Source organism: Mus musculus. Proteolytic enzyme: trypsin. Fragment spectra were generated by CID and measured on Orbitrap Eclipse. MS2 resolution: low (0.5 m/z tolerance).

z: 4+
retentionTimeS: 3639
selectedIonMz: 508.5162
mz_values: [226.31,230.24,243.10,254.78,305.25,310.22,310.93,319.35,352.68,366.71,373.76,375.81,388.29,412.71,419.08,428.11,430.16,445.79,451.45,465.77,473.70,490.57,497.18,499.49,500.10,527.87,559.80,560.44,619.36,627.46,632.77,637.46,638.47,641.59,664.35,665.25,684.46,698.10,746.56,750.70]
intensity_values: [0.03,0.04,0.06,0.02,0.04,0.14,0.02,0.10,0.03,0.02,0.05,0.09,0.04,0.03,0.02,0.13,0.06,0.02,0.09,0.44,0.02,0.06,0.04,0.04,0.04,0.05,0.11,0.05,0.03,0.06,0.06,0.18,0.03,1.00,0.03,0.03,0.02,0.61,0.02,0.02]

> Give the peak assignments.
641.59 [b_9²⁺], 698.10 [b_10²⁺], 637.46 [y_3], 559.80 [b_8²⁺], 319.35 [y_3²⁺], 375.81 [y_4²⁺], 451.45 [y_1], 664.35 [y_10²⁺], 619.36 [y_3-H2O], 638.47 [y_3 isotope]

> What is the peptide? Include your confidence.
* [TMTpro]-HFDADGNGYIEGK[TMTpro] (near certain, 99%)

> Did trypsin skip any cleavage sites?
Missed sites: 0.

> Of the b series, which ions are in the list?
b8, b9 and b10.